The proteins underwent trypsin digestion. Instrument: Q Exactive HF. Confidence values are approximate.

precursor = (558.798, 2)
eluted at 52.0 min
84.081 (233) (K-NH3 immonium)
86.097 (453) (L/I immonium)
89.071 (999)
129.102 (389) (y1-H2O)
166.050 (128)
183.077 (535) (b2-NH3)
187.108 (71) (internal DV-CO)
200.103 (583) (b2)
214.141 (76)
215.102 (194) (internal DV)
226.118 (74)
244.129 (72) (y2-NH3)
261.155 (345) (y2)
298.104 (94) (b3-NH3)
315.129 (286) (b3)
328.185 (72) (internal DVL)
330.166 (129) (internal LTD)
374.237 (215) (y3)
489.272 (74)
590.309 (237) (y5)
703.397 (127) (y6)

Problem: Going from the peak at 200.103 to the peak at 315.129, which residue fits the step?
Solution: The match is aspartate (D): gap 115.026, residue mass 115.027.

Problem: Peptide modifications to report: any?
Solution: No, none.

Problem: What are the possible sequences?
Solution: {"AQDVLTDLNK": "99%"}

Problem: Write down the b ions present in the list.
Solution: b2 and b3.

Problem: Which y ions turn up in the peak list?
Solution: y2, y3, y5 and y6.